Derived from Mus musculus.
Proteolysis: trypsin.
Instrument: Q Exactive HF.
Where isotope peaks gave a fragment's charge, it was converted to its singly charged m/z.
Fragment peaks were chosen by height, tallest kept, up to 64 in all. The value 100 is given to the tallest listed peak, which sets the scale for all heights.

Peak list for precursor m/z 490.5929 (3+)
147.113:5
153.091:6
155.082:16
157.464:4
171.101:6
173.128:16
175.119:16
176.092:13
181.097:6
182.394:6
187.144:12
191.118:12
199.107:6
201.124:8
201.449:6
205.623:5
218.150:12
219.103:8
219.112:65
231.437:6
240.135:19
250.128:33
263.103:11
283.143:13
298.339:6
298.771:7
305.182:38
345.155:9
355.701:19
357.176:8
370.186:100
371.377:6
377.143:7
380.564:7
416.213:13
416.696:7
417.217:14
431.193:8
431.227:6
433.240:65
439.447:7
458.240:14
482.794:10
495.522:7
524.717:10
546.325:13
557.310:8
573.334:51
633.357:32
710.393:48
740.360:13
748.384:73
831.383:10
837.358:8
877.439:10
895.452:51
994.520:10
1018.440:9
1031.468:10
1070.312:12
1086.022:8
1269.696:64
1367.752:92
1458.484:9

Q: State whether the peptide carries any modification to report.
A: No, nothing to report.

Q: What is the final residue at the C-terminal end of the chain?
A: Residue: lysine (K).

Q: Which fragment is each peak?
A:
- 748.38: y7
- 433.24: y4
- 895.45: y8
- 305.18: y3
- 633.36: y6
- 240.14: b3-H2O
- 458.24: b5-H2O
- 546.33: y5
- 416.21: y4-NH3
- 218.15: y2
- 994.52: y9
- 877.44: y8-H2O
- 201.12: y2-NH3
- 557.31: b6-H2O
- 147.11: y1

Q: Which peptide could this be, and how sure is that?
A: GSIFAVFDSIQSAK
Conf.: 99%

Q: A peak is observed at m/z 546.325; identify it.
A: Assignment for m/z 546.325: y5, i.e. the last 5 residues (IQSAK), charge 1+.

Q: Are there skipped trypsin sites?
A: Count: 0.

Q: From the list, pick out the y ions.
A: y1, y2, y3, y4, y5, y6, y7, y8 and y9.

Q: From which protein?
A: Lupus La protein homolog (Ssb, P32067), residues 152 to 165.